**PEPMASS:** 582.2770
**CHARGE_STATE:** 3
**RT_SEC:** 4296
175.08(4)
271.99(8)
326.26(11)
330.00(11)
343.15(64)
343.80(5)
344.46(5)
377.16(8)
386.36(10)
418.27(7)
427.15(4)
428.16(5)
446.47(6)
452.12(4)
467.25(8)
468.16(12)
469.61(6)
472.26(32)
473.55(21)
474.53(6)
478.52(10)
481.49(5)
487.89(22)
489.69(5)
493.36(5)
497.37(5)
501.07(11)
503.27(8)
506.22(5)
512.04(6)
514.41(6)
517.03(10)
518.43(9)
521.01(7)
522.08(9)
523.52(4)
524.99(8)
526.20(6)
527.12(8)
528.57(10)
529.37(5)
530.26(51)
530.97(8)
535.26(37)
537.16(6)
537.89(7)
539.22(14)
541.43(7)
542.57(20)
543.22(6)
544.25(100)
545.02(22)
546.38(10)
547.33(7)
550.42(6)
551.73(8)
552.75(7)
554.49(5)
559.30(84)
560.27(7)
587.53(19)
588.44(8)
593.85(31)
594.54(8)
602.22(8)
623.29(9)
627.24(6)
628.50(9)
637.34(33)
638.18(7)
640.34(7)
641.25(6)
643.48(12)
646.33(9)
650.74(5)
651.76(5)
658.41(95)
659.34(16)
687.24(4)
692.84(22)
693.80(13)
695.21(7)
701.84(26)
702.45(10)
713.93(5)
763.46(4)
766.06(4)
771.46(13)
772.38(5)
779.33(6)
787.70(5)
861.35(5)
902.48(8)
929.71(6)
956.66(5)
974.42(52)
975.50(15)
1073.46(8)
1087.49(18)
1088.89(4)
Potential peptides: {"SDGHEDYGLLVSEPAR": "99%"}
Calculated mass: 1743.8064 Da | Share of listed intensity explained: 53% | Cleavages seen: 6 of 15 | Observed mass: 1743.809 Da | Residues whose order the peaks leave open: S1-G8, P14-R16
Identified fragments: y3+ = 343.15 | y7++ = 386.36 | y4+ = 472.26 | b9++ = 487.89 | b10-H2O++ = 535.26 | b10++ = 544.25 | y5+ = 559.30 | y5+ isotope = 560.27 | b11++ = 593.85 | b6-H2O+ = 623.29 | b12-H2O++ = 628.50 | b12++ = 637.34 | y6-H2O+ = 640.34 | y6+ = 658.41 | y6+ isotope = 659.34 | b13-H2O++ = 692.84 | b13++ = 701.84 | y7+ = 771.46 | y7+ isotope = 772.38 | b8+ = 861.35 | b9+ = 974.42 | b9+ isotope = 975.50 | b10+ = 1087.49

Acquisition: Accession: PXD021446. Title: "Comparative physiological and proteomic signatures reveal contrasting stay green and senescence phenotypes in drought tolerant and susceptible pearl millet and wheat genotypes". Species in the dataset: Triticum aestivum and [Pennisetum] glaucum subsp. monodii. Sample details: extract: total protein, SDS-PAGE pre-fractionated, in-gel tryptic digest. The proteins were cleaved with trypsin. Note that the data were acquired on LTQ Orbitrap Elite with CID fragmentation. Fragment tolerance: 0.5 m/z.